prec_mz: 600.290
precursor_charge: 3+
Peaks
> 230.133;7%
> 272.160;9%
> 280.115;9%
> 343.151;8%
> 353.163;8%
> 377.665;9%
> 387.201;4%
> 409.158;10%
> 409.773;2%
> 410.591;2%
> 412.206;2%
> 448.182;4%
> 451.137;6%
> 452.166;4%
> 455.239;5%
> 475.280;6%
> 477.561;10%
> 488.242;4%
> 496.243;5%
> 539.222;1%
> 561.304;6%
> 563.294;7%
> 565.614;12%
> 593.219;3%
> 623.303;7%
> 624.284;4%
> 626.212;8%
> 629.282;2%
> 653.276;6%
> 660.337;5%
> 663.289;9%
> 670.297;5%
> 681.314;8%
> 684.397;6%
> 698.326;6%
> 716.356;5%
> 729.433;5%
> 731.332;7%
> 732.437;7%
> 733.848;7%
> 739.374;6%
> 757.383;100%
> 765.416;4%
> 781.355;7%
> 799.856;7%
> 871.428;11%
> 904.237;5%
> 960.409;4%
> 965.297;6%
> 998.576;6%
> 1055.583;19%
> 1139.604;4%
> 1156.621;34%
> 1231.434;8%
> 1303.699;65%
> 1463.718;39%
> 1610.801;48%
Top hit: GMFC(+57.02)FTGLKPEQVER [0.99]
PTMs: carbamidomethylation on C4
Elemental formula: C79H123N21O23S2
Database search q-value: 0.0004
Organism: Mus musculus
Residues whose order the peaks leave open: L8-K9, E11-R15
Peak annotations:
272.160,int TGL
660.337,y5+
739.374,y6-H2O+
757.383,y6+
871.428,y14++
998.576,y8+
1055.583,y9+
1139.604,y10-NH3+
1156.621,y10+
1303.699,y11+
1463.718,y12+
1610.801,y13+

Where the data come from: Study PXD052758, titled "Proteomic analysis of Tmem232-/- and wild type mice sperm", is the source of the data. The sample material stems from Mus musculus. Sample conditions: material: sperm from caudal epididymis; time: 8 weeks old; multiplexed genotypes: Tmem232 knockout and wild type. The proteins were cleaved with trypsin. Spectra were acquired on timsTOF Pro. Note that fragments of known charge are reported as if singly charged.